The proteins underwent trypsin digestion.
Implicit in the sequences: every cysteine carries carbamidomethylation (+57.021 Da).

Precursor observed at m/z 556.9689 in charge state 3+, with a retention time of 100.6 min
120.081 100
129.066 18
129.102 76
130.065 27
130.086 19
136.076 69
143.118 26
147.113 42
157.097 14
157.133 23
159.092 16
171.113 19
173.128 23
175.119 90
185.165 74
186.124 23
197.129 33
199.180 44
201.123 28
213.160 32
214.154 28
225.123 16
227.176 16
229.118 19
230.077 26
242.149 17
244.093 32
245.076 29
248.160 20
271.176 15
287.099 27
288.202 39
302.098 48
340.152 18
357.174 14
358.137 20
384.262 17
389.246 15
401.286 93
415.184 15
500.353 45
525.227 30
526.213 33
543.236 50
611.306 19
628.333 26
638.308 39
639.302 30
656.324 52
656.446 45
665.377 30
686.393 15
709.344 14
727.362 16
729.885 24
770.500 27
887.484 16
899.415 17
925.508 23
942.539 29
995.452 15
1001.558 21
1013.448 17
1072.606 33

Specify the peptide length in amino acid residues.
Its length is 16 residues.

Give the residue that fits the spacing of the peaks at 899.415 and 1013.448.
Gap of 114.033 observed, consistent with residue mass 114.043 for asparagine (N).

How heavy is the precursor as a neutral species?
The calculation (m/z − 1.00728) × 3 returns 1667.885 Da.

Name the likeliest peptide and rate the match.
#1 QLDEGIAGDNVGVLLR: 99%

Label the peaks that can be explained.
129.066 int(AG); 129.102 int(VG-CO); 143.118 int(GI-CO); 157.097 int(VG); 171.113 int(GI); 175.119 y1; 185.165 int(VL-CO); 199.180 int(LL-CO); 201.123 int(LD-CO); 213.160 int(VL); 214.154 a2; 225.123 b2-NH3; 227.176 int(LL); 229.118 int(LD); 230.077 int(DN); 242.149 b2; 244.093 int(AGD); 245.076 int(DE); 271.176 y2-NH3; 287.099 int(GDN); 288.202 y2; 302.098 int(DEG); 340.152 b3-NH3; 357.174 b3; 358.137 int(AGDN); 384.262 y3-NH3; 401.286 y3; 415.184 int(LDEG); 500.353 y4; 525.227 b5-H2O; 526.213 b5-NH3; 543.236 b5; 628.333 a6; 638.308 b6-H2O; 639.302 b6-NH3; 656.324 b6; 656.446 y6; 709.344 b7-H2O; 727.362 b7; 770.500 y7; 899.415 b9; 925.508 y9-NH3; 942.539 y9; 995.452 b10-H2O; 1013.448 b10